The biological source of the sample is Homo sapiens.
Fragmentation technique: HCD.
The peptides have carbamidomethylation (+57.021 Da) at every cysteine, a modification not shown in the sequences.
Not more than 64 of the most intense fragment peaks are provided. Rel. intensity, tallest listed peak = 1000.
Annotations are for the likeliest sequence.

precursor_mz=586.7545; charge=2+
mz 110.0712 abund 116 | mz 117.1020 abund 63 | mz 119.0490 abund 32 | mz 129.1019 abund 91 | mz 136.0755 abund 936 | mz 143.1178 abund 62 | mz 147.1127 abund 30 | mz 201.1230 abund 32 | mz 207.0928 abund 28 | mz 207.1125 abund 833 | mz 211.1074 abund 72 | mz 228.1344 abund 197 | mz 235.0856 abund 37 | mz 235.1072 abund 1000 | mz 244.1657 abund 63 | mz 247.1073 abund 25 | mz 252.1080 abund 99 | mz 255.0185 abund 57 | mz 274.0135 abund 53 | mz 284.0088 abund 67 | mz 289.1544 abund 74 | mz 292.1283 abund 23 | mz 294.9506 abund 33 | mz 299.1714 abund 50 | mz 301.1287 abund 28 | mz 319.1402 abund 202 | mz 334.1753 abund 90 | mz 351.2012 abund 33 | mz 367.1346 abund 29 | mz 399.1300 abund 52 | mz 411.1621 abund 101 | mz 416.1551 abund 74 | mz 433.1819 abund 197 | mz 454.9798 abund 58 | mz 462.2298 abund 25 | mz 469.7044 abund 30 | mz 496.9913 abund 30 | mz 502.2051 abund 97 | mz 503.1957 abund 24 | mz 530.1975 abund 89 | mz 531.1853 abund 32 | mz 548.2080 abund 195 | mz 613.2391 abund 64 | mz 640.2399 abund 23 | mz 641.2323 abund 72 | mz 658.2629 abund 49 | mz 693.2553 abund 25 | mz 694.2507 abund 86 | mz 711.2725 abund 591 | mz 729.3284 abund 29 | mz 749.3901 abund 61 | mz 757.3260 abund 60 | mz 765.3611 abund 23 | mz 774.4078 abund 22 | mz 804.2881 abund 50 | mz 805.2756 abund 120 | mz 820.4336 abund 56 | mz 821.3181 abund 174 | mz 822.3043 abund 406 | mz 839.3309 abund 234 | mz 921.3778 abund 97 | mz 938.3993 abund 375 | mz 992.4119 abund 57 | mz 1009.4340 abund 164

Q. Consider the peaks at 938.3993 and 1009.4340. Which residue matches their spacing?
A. Peak-to-peak difference 71.0347; matches alanine (A), residue mass 71.0371.

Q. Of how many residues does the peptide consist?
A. Residue count: 9.

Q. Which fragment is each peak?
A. 235.11 (b_2), 136.08 (immonium Y), 207.11 (a_2), 711.27 (y_5), 822.30 (y_6-NH3), 938.40 (y_7), 839.33 (y_6), 319.14 (y_2), 433.18 (y_3), 228.13 (int(VQ)), 548.21 (y_4), 821.32 (y_6-H2O), 1009.43 (y_8), 110.07 (immonium H), 411.16 (y_6-H2O²⁺), 252.11 (int(NH)), 921.38 (y_7-NH3), 334.18 (b_3), 530.20 (y_4-H2O), 694.25 (y_5-NH3), 416.16 (y_3-NH3), 992.41 (y_8-NH3), 299.17 (int(AVQ)), 531.19 (y_4-NH3), 469.70 (y_7²⁺), 367.13 (int(DNH)), 301.13 (y_2-H2O), 693.26 (y_5-H2O), 462.23 (b_4), 292.13 (int(QY))

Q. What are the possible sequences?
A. YAVQYDNHY
Certainty: confident, 99%
Next best: -

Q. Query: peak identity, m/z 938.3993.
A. The peak at m/z 938.3993 is the ion y_7, which here means the last 7 residues (VQYDNHY), charge 1+.

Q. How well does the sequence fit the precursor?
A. Compared with the calculated m/z (586.7540), the error amounts to +0.9 ppm.

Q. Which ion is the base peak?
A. The peak at m/z 235.1072 is the ion b_2, which here means the first 2 residues (YA), charge 1+.

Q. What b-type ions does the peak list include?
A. b2, b3 and b4.